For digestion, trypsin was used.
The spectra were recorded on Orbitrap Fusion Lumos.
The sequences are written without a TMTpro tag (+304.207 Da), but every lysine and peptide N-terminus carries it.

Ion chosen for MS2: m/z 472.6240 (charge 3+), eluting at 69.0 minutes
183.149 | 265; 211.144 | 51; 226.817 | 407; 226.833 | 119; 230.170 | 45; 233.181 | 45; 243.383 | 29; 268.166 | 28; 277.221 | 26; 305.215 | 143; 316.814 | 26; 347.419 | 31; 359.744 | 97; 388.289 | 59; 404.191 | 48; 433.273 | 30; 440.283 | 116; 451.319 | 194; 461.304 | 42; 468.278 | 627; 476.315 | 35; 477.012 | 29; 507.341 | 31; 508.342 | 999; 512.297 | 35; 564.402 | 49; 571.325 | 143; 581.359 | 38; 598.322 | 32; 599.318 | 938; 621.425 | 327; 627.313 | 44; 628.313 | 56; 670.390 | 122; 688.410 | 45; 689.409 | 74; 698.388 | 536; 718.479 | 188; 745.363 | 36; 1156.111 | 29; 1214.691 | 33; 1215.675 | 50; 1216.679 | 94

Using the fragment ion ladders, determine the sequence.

Precursor m/z = 472.6240, charge = 3+, neutral mass = 1414.850 Da.

From the C-terminus, the y series, with water plus one proton (19.018) as its origin:
y1 451.319: +432.301 = K(+304.21)
y2 508.342: +57.023 = G
y3 621.425: +113.083 = L/I
y4 718.479: +97.054 = P
The last y ion falls 697.38 short of MH+, which corresponds to unidentified residues

b series from the N-terminal end, starting value H+ (1.007):
b1 468.278: +467.271 = Y with the terminal +304.21
b2 599.318: +131.040 = M
b3 698.388: +99.070 = V

Peptide: YMVPIGK | calculated mass: 1414.850 Da. The masses do not tell L from I, so that choice is not read from the ladders.

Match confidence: 99%
Annotation: y2 508.34, b2 599.32, b1 468.28, b3 698.39, y3 621.43, int(PI-CO) 183.15, y1 451.32, y4 718.48, whole tag 305.22, a2 571.33, a3 670.39, a1 440.28, y4(2+) 359.74, int(PI) 211.14, int(PIG) 268.17